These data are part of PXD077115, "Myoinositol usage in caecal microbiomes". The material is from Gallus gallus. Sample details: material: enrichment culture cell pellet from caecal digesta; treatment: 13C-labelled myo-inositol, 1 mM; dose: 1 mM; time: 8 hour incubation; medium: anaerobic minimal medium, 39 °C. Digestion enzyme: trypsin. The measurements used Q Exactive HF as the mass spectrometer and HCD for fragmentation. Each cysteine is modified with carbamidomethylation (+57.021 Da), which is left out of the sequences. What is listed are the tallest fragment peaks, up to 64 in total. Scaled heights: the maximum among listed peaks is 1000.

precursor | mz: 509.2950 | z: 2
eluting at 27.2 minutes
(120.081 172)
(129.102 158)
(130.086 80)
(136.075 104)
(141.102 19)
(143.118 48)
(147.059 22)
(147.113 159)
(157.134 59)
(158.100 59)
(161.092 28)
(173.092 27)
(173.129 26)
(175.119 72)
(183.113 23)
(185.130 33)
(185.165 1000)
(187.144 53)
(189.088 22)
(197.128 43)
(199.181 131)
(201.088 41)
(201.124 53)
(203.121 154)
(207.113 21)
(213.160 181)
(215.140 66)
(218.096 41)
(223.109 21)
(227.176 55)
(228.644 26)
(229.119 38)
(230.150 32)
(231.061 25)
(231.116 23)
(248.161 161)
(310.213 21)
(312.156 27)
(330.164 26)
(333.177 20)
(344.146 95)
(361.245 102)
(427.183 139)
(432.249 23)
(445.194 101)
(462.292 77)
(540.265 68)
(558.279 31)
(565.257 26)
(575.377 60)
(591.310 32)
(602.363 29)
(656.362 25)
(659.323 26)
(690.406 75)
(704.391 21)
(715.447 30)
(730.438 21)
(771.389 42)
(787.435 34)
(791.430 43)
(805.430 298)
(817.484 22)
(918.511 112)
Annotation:
147.11	y1 +K
248.16	y2 +T
361.25	y3 +L
462.29	y4 +T
575.38	y5 +L
690.41	y6 +D
805.43	y7 +D
918.51	y8 +L
213.16	b2 +VL
129.10	y1-H2O
130.09	y1-NH3
230.15	y2-H2O
185.17	a2
187.14	int(LT-CO)
197.13	int(LT-H2O)
201.12	int(LD-CO)
215.14	int(LT)
229.12	int(LD)
231.06	int(DD)
312.16	int(DLT-H2O)
330.16	int(DLT)
344.15	int(LDD)
445.19	int(DDLT)
Likeliest peptide: VLDDLTLTK (99%)
Modifications: none
Elemental formula: C45H80N10O16
Calculated monoisotopic mass: 1016.5754 Da
Explained intensity: 62%
Bond coverage: 8 of 8
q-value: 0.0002
Protein match: Keratin, type I cytoskeletal 20 (KRT40, A0A8V0ZQ00)
Observed mass: 1016.575 Da